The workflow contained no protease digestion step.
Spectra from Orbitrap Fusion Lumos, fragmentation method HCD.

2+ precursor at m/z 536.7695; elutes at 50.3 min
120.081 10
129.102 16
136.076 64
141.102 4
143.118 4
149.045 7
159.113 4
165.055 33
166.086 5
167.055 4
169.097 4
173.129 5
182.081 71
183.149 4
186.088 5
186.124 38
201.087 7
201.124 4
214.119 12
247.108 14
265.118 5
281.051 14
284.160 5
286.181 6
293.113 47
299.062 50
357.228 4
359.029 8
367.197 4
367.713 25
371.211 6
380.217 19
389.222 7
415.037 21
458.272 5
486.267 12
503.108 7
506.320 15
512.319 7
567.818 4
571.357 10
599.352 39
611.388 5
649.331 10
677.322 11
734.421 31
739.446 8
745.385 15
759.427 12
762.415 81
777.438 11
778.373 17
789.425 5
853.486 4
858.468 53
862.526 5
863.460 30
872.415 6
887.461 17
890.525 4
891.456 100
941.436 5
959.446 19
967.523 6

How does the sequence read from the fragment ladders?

The 2+ precursor at m/z 536.7695 corresponds to a neutral mass of 1071.524 Da.

y ions, from the C-terminus, starting at water plus a proton (19.018):
y1 182.081: +163.063 = Y
y 872.415: +690.334 = a gap, left open
y 959.446: +87.031 = S
From the last y ion to the whole peptide (MH+): 113.09 = L/I

b-ion series, N-terminus onward, starting at 1.007 (a proton):
b2 201.124: +200.117 = a gap that fits L/I + S, or T + V (order open)
b3 357.228: +156.104 = R
b4 486.267: +129.039 = E
b5 599.352: +113.085 = L/I
b6 762.415: +163.063 = Y
b7 891.456: +129.041 = E
From the final b ion to the full peptide (MH+, water subtracted): 163.07 = Y

The matched peptide is ISRELYEY, calculated mass 1071.524 Da. Telling L from I takes more than these masses.

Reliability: near certain, 99%
Peak identities: 182.081 is y1; 872.415 is y6; 959.446 is y7; 201.124 is b2; 357.228 is b3; 486.267 is b4; 599.352 is b5; 762.415 is b6; 891.456 is b7; 293.113 is y2-18; 941.436 is y7-18; 745.385 is b6-17; 173.129 is a2; 458.272 is a4; 571.357 is a5; 734.421 is a6; 863.460 is a7; 136.076 is immonium Y